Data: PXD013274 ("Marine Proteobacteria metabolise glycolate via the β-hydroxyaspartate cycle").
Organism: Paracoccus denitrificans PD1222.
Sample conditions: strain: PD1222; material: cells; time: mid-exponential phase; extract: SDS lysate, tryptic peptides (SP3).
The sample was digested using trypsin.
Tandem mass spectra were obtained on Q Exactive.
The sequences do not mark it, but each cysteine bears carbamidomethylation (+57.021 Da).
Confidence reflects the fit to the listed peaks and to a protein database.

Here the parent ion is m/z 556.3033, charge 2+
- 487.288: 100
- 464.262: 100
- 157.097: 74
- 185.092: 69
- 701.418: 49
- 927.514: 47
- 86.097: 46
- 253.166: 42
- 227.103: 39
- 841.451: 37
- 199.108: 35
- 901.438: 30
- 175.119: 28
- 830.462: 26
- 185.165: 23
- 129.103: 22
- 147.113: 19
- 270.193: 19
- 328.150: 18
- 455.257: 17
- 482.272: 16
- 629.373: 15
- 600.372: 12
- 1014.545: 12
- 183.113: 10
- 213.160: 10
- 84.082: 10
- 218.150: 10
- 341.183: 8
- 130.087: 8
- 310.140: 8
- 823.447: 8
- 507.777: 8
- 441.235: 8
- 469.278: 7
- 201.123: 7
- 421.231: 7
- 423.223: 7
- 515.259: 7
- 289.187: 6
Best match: PSPETIPTAAK
Certainty: secure, 99%
Mods: none
Precursor error: -0.0 ppm
Bond coverage: 9 of 10
Protein match: Branched-chain-amino-acid aminotransferase (ilvE, A1B595)
Protein positions: 148-158
Taxon: Paracoccus denitrificans
Ion assignments: 487.288 is y5 | 464.262 is y9²⁺ | 157.097 is a2 | 185.092 is b2 | 701.418 is y7 | 927.514 is y9 | 86.097 is Imm-L/I | 227.103 is internal PE | 199.108 is internal PT | 830.462 is y8 | 129.103 is y1-H2O | 147.113 is y1 | 328.150 is internal PET | 455.257 is y9-H2O²⁺ | 600.372 is y6 | 1014.545 is y10 | 84.082 is Imm-K-NH3 | 218.150 is y2 | 341.183 is internal PTAA | 130.087 is y1-NH3 | 310.140 is internal PET-H2O | 507.777 is y10²⁺ | 441.235 is internal PETI | 469.278 is y5-H2O | 201.123 is y2-NH3 | 289.187 is y3